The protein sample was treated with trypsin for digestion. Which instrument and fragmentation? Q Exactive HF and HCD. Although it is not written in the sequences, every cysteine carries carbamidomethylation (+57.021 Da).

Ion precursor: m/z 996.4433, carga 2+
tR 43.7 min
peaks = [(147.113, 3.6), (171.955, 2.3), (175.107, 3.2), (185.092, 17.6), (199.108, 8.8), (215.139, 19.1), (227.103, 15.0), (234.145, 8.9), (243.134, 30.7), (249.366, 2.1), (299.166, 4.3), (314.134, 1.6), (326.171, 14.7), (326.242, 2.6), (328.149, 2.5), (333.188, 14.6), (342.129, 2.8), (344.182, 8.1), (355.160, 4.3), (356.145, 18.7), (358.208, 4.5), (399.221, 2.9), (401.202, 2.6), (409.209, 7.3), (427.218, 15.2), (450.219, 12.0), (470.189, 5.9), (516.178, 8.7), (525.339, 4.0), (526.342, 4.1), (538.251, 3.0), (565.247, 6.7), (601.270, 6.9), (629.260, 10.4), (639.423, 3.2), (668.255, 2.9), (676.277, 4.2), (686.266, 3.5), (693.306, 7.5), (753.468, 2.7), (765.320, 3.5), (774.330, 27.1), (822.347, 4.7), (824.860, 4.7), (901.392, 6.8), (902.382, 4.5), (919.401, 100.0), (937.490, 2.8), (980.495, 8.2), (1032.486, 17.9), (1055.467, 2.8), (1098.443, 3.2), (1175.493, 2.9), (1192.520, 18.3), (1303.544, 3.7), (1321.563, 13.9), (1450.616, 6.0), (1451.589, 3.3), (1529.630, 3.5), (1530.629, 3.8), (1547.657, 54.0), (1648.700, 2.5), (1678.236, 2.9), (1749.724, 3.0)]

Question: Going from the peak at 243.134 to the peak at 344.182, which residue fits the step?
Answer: Gap of 101.048 observed, consistent with residue mass 101.048 for threonine (T).

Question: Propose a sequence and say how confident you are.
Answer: LETTPEECLPEQDSESK - 0.99

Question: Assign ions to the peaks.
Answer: 919.401 [y8], 1547.657 [y13], 243.134 [b2], 774.330 [y13++], 215.139 [a2], 356.145 [internal PEE], 1192.520 [y10], 1032.486 [y9], 427.218 [b4-H2O], 227.103 [internal PE], 326.171 [b3-H2O], 1321.563 [y11], 450.219 [y4], 629.260 [internal PEECL], 234.145 [y2], 199.108 [internal TP], 516.178 [internal PEEC], 344.182 [b3], 693.306 [y6], 901.392 [y8-H2O], 565.247 [y5], 470.189 [internal PEQD], 822.347 [y7], 824.860 [y14++], 902.382 [y8-NH3], 355.160 [internal PEQ], 676.277 [y6-NH3], 1530.629 [y13-NH3], 1303.544 [y11-H2O], 147.113 [y1], 1529.630 [y13-H2O], 765.320 [y13-H2O++], 686.266 [internal PEQDSE], 1175.493 [y10-NH3], 1055.467 [b9-H2O], 1648.700 [y14], 328.149 [internal TPE]

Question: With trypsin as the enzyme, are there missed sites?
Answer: It has none.

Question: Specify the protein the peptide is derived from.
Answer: Small ribosomal subunit protein mS23 (mRpS23, Q8IP62), residues 130 to 146.